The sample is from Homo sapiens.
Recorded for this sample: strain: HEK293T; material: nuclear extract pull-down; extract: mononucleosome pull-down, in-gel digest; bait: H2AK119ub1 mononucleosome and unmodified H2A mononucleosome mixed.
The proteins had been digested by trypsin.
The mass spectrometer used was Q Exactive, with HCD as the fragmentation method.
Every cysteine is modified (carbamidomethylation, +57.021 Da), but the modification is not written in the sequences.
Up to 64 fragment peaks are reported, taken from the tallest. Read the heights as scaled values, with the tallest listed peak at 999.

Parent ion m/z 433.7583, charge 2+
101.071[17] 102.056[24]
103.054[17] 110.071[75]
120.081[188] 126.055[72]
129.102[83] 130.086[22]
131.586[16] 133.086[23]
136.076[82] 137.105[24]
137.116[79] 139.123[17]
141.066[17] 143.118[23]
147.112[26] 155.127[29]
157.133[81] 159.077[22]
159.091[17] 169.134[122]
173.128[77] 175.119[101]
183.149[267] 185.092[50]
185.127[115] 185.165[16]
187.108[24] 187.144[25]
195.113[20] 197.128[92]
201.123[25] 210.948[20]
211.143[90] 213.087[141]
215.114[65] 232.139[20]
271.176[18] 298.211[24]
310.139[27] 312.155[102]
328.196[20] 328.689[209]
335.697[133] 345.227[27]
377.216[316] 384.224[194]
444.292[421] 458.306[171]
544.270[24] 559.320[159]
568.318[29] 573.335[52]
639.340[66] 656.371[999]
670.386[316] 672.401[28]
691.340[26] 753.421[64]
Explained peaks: -
Potential peptides: unidentified
Measured neutral mass: 865.502 Da